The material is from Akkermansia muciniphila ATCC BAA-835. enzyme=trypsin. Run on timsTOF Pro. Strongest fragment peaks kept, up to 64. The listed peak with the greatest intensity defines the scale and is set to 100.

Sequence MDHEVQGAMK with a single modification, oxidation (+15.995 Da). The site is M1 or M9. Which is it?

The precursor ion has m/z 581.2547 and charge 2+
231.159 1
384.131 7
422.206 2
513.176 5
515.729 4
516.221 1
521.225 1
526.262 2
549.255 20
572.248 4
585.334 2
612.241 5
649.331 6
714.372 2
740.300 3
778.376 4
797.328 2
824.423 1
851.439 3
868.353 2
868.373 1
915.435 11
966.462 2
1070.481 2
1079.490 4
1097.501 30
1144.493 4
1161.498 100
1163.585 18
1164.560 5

Judged by b3 at 384.131, y6 at 649.331 and y8 at 915.435, the fit is to M9 and not to M1. The modification lies on M9, hence MDHEVQGAM[Oxidation]K.

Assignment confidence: very high, 99%
Fragment matches: 1161.498 (precursor); 549.255 (precursor-CH4SO++); 915.435 (y8); 384.131 (b3); 649.331 (y6); 612.241 (b5); 513.176 (b4); 778.376 (y7); 515.729 (y9++); 572.248 (precursor-H2O++); 851.439 (y8-CH4SO); 740.300 (b6); 714.372 (y7-CH4SO); 422.206 (y4); 585.334 (y6-CH4SO); 966.462 (y9-CH4SO); 868.353 (b8); 797.328 (b7)